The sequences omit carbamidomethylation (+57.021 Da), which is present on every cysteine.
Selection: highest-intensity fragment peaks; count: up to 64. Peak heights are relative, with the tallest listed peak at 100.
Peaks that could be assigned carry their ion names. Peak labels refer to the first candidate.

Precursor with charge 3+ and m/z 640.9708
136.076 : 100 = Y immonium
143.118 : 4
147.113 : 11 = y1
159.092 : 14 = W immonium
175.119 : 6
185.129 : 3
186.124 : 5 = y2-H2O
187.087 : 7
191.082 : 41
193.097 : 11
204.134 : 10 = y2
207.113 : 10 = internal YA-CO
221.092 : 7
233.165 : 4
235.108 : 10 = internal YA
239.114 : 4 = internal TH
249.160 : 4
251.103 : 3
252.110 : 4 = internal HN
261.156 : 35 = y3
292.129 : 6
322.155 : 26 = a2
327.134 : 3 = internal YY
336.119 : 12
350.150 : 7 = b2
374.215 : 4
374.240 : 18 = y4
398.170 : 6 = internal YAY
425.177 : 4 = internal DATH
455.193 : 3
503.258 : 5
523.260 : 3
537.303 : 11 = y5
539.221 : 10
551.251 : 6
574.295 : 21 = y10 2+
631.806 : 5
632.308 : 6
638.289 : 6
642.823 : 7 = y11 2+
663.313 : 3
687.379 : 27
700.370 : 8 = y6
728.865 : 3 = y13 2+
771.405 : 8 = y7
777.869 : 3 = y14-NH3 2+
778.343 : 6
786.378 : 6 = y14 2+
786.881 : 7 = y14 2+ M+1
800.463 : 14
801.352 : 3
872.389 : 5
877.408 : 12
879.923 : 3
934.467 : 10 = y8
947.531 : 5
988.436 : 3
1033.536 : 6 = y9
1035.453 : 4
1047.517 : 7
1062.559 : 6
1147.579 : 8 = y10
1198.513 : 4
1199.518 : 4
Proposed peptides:
1) YWDATHNVYAYYIGGK, 0.99
Molecular formula: C92H121N21O25 | Share of listed intensity explained: 58% | Bonds covered: 13 of 15 | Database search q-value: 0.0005 | From protein: Uncharacterized protein family UPF0029, Impact, N-terminal protein (Cthe_2078, A3DH56) | Position in protein: 48-63 | Species: Acetivibrio thermocellus | Precursor neutral mass: 1919.891 Da
Likely interfering peptide: GYDFLIAEQAR/2 at m/z 641.83, with 175.119 = y1, 221.092 = b2, 336.119 = b3, 374.215 = y3, 503.258 = y4, 687.379 = y6, 800.463 = y7, 947.531 = y8, 1062.559 = y9

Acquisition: Recorded for this sample: organism: SEM1b microbial consortium (Ruminiclostridium thermocellum, Coprothermobacter proteolyticus, Methanothermobacter thermautotrophicus and others); material: cells from culture; medium: spruce cellulose medium; time: 13 h. Enzyme used for proteolysis: trypsin. Which instrument and fragmentation? Q Exactive and HCD.